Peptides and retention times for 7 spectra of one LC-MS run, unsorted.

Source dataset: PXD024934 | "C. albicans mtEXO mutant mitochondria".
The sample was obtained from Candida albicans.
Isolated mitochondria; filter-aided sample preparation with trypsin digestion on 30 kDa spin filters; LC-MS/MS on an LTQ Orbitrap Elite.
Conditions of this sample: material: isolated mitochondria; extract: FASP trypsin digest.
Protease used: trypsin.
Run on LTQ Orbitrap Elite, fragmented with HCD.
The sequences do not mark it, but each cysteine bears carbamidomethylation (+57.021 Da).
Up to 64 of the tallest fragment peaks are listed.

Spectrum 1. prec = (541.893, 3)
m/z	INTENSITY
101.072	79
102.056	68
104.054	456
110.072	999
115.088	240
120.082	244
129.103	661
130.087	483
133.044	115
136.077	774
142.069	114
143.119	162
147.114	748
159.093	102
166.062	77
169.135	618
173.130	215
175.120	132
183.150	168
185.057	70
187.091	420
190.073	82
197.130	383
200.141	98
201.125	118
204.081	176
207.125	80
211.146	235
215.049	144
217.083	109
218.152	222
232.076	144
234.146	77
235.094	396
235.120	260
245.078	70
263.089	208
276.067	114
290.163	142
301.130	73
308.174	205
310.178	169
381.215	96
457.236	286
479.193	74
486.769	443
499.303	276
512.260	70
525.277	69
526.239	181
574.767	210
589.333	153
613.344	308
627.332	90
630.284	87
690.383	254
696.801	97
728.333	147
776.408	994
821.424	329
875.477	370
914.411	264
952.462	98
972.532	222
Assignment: ACDEPHWSEMYAK (firm, 99%)
Matched peaks: 147.114: y1 +K, 218.152: y2 +A, 381.215: y3 +Y, 512.260: y4 +M, 728.333: y6 +SE, 914.411: y7 +W, 526.239: y8++ +H, 574.767: y9++ +P, 696.801: y11++ +DE, 232.076: b2 +AC, 129.103: y1-H2O, 130.087: y1-NH3, 200.141: y2-H2O, 201.125: y2-NH3, 630.284: y10-H2O++, 204.081: a2, 479.193: internal DEPH, 102.056: Imm-E, 104.054: Imm-M, 110.072: Imm-H, 133.044: Imm-C(cam), 136.077: Imm-Y, 159.093: Imm-W
Likely also present: MMMTSGQAVK, 2+, precursor 542.26. Ions: 263.089: b2, 589.333: y6, 690.383: y7, 821.424: y8, 952.462: y9
RT (min): 58.3

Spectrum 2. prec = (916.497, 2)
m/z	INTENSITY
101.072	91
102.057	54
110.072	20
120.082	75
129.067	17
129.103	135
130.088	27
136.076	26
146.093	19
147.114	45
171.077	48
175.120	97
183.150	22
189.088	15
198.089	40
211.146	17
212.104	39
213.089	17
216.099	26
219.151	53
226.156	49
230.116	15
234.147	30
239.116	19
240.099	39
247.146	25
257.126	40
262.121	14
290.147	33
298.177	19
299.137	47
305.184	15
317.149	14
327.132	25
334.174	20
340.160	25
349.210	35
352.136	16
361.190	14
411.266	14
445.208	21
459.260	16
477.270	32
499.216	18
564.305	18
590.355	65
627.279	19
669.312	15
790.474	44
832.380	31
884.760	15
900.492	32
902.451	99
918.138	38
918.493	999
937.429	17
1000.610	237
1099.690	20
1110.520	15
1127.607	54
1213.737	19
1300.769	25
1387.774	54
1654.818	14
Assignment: STQQSSNVPISILQTTK (firm, 99%)
Matched peaks: 147.114: y1 +K, 349.210: y3 +TT, 477.270: y4 +Q, 590.355: y5 +L, 790.474: y7 +SI, 1000.610: y9 +PI, 1099.690: y10 +V, 1213.737: y11 +N, 1300.769: y12 +S, 1387.774: y13 +S, 189.088: b2 +ST, 317.149: b3 +Q, 445.208: b4 +Q, 832.380: b8, 129.103: y1-H2O, 130.088: y1-NH3, 459.260: y4-H2O, 171.077: b2-H2O, 299.137: b3-H2O, 298.177: internal PIS, 411.266: internal PISI, 101.072: Imm-Q
RT (min): 82.1

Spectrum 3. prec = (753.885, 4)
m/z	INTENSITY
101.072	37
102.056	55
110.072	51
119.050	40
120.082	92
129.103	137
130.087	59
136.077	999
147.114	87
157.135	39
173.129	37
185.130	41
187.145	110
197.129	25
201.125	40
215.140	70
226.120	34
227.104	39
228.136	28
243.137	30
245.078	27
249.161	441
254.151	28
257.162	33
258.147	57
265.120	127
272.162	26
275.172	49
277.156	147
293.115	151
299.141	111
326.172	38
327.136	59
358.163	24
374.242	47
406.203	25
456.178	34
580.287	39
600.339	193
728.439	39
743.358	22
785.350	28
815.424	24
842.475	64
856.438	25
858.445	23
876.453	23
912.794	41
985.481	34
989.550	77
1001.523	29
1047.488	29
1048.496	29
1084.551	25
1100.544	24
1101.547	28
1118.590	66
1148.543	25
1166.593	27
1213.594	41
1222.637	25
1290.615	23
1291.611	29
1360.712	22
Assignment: IYYELSNQHLYLDELEFNKPEVQK (firm, 99%)
Matched peaks: 147.114: y1 +K, 275.172: y2 +Q, 374.242: y3 +V, 600.339: y5 +PE, 728.439: y6 +K, 842.475: y7 +N, 989.550: y8 +F, 1118.590: y9 +E, 1360.712: y11 +EL, 876.453: y14++ +YLD, 1001.523: y16++ +HL, 1222.637: y20++, 815.424: y20+++, 858.445: y21+++ +E, 912.794: y22+++ +Y, 277.156: b2 +IY, 1148.543: b9, 129.103: y1-H2O, 130.087: y1-NH3, 257.162: y2-H2O, 258.147: y2-NH3, 249.161: a2, 173.129: internal LS-CO, 201.125: internal LS, 215.140: internal EL-CO, 227.104: internal PE, 228.136: internal VQ, 243.137: internal EL, 245.078: internal DE, 265.120: internal YE-CO, 293.115: internal YE, 299.141: internal YY-CO, 326.172: internal PEV, 327.136: internal YY, 358.163: internal LDE, 406.203: internal YEL, 456.178: internal YYE, 101.072: Imm-Q, 102.056: Imm-E, 110.072: Imm-H, 120.082: Imm-F, 136.077: Imm-Y
RT (min): 113.8

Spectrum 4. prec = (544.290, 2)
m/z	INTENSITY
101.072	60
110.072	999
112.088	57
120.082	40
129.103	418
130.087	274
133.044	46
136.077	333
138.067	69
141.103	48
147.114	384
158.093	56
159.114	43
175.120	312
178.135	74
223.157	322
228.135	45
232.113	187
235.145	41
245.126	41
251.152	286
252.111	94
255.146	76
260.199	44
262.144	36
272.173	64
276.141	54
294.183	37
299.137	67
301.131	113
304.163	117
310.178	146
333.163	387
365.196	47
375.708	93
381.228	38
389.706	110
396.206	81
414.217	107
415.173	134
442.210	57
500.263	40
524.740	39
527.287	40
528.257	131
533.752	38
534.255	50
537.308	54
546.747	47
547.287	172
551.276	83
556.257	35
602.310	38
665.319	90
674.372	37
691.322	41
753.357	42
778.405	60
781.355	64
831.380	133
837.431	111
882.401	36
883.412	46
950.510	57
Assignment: HLYHNLYK (firm, 99%)
Matched peaks: 147.114: y1 +K, 310.178: y2 +Y, 537.308: y4 +NL, 674.372: y5 +H, 837.431: y6 +Y, 950.510: y7 +L, 251.152: b2 +HL, 414.217: b3 +Y, 551.276: b4 +H, 276.141: b4++, 665.319: b5 +N, 333.163: b5++, 778.405: b6 +L, 389.706: b6++, 129.103: y1-H2O, 130.087: y1-NH3, 396.206: b3-H2O, 223.157: a2, 228.135: internal NL, 252.111: internal HN, 301.131: internal YH, 365.196: internal HNL, 415.173: internal YHN, 528.257: internal LYHN, 110.072: Imm-H, 136.077: Imm-Y
RT (min): 26.5

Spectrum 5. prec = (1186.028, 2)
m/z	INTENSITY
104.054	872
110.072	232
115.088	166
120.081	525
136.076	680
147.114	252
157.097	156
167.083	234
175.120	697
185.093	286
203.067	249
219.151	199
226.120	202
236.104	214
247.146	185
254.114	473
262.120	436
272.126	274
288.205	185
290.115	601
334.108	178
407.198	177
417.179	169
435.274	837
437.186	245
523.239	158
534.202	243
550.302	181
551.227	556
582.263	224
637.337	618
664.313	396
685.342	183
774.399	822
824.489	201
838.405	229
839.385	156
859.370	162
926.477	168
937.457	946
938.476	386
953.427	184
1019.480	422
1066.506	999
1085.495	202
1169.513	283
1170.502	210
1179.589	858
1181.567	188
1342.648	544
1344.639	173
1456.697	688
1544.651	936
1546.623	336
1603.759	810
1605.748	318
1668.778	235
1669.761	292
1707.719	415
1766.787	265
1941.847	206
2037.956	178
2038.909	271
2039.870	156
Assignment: SDMPSSYFNYIEYHSDFIR (firm, 99%)
Matched peaks: 175.120: y1 +R, 288.205: y2 +I, 435.274: y3 +F, 550.302: y4 +D, 637.337: y5 +S, 774.399: y6 +H, 937.457: y7 +Y, 1066.506: y8 +E, 1179.589: y9 +I, 1342.648: y10 +Y, 1456.697: y11 +N, 1603.759: y12 +F, 2037.956: y16, 1019.480: y16++, 203.067: b2 +SD, 334.108: b3 +M, 157.097: internal PS-CO, 167.083: internal PS-H2O, 185.093: internal PS, 254.114: internal PSS-H2O, 262.120: internal FN, 272.126: internal PSS, 582.263: internal PSSYF, 104.054: Imm-M, 110.072: Imm-H, 120.081: Imm-F, 136.076: Imm-Y
RT (min): 132.9

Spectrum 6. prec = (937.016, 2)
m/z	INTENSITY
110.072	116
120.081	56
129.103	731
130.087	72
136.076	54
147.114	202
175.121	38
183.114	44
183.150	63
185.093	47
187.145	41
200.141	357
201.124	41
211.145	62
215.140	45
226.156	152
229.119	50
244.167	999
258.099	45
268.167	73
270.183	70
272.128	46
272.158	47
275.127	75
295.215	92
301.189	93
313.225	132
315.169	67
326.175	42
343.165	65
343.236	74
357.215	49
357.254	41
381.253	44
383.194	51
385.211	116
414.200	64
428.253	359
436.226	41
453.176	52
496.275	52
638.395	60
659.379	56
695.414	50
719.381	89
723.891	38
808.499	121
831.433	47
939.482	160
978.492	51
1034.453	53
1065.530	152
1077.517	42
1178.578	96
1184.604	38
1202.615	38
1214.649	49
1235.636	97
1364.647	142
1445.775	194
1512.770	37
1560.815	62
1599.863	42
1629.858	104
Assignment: AKIDPLGISFGDNTTVPK (firm, 99%)
Matched peaks: 147.114: y1 +K, 244.167: y2 +P, 343.236: y3 +V, 659.379: y6 +NTT, 831.433: y8 +GD, 978.492: y9 +F, 1065.530: y10 +S, 1235.636: y12 +GI, 1445.775: y14 +PL, 200.141: b2 +AK, 313.225: b3 +I, 428.253: b4 +D, 638.395: b6 +PL, 695.414: b7 +G, 808.499: b8 +I, 1214.649: b12, 1629.858: b16, 129.103: y1-H2O, 130.087: y1-NH3, 226.156: y2-H2O, 183.114: b2-NH3, 295.215: b3-H2O, 1512.770: b15-H2O, 183.150: internal PL-CO, 201.124: internal IS, 211.145: internal PL, 229.119: internal ID, 268.167: internal PLG, 326.175: internal IDP, 357.215: internal KID, 381.253: internal PLGI, 383.194: internal DPLG, 120.081: Imm-F
RT (min): 100.3

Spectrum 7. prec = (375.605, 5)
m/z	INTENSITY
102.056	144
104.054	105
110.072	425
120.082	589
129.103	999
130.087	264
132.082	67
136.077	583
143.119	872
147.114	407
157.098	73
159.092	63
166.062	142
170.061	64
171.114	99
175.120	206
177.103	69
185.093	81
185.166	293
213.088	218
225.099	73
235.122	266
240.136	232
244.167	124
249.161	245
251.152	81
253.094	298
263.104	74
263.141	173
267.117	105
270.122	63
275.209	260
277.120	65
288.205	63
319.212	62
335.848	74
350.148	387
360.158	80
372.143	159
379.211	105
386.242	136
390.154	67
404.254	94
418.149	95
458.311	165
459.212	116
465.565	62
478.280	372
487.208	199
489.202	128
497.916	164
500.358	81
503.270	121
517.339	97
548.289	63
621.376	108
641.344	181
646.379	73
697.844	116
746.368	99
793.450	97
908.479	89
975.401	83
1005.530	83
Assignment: IVGLPHDHPDFEIEKK (firm, 99%)
Matched peaks: 147.114: y1 +K, 275.209: y2 +K, 404.254: y3 +E, 517.339: y4 +I, 646.379: y5 +E, 793.450: y6 +F, 908.479: y7 +D, 1005.530: y8 +P, 503.270: y8++, 335.848: y8+++, 697.844: y11++ +HDH, 465.565: y11+++, 746.368: y12++ +P, 497.916: y12+++, 129.103: y1-H2O, 130.087: y1-NH3, 386.242: y3-H2O, 185.166: a2, 350.148: internal PHD, 360.158: internal PDF, 390.154: internal HDH, 487.208: internal PHDH, 489.202: internal PDFE, 102.056: Imm-E, 110.072: Imm-H, 120.082: Imm-F
RT (min): 62.2